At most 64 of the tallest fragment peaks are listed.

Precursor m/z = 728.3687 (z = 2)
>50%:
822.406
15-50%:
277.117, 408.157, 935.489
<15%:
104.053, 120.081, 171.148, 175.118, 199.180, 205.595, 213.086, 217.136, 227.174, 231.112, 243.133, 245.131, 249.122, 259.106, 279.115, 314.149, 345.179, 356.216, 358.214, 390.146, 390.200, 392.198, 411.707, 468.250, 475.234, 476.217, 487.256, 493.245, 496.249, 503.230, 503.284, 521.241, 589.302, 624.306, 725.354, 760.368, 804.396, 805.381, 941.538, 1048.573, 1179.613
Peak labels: 175.118 (y1) | 496.249 (y4) | 624.306 (y6) | 725.354 (y7) | 822.406 (y8) | 411.707 (y8^2) | 935.489 (y9) | 468.250 (y9^2) | 1048.573 (y10) | 1179.613 (y11) | 277.117 (b2) | 408.157 (b3) | 521.241 (b4) | 804.396 (y8-H2O) | 805.381 (y8-NH3) | 259.106 (b2-H2O) | 390.146 (b3-H2O) | 503.230 (b4-H2O) | 249.122 (a2) | 493.245 (a4) | 199.180 (internal LL-CO) | 217.136 (internal ML-CO) | 227.174 (internal LL) | 245.131 (internal ML) | 279.115 (internal FM) | 358.214 (internal MLL) | 392.198 (internal FML) | 104.053 (M immonium) | 120.081 (F immonium)
Sequence: EFMLLPTGASSFR
Certainty: 0.99
Modified residues: none; Formula: C66H102N16O19S; Calculated monoisotopic mass: 1454.7228 Da; Precursor mass error: +0.0 ppm; Cleavages seen: 8 of 12; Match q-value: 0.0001; Observed mass: 1454.723 Da; Termini: one end was not made by the enzyme; Order taken from the database: E1-F2, G8-A9, S10-F12

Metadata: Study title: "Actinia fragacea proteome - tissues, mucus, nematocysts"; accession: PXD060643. Organism(s): Actinia fragacea. Proteins were digested with trypsin. The fragmentation method was HCD, and the measurements were made on Q Exactive HF.